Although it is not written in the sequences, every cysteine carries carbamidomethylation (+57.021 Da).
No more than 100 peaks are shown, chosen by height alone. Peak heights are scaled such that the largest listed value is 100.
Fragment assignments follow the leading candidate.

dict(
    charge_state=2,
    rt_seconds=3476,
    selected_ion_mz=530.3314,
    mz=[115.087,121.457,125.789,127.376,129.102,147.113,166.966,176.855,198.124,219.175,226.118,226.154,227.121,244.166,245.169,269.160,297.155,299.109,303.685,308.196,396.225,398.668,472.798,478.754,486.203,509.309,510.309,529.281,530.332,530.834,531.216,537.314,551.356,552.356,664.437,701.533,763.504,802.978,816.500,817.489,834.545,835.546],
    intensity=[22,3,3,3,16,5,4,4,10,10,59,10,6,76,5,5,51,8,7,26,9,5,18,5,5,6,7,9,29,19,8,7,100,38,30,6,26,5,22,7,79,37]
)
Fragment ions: 551.356: y5, 834.545: y8, 244.166: y2, 226.118: b2, 297.155: b3, 552.356: y5 M+1, 835.546: y8 M+1, 664.437: y6, 530.332: precursor^2+, 763.504: y7, 308.196: int. LPP, 816.500: b8, 530.834: precursor^2+ M+1, 129.102: y1-H2O, 198.124: a2, 226.154: y2-H2O, 396.225: b4, 509.309: b5, 227.121: b2 M+1, 147.113: y1, 245.169: y2 M+1, 269.160: a3
Ranking:
* PQAVLPPLPK (confident)
Modified residues: none | Theoretical neutral mass: 1058.6488 Da | Bonds covered: 6 of 9 | Protein match: Muscleblind-like protein 1 (MBNL1, Q9NR56) | Protein positions: 290-299 | Measured neutral mass: 1058.648 Da

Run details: The biological source of the sample is Homo sapiens. Fragmentation was carried out by HCD.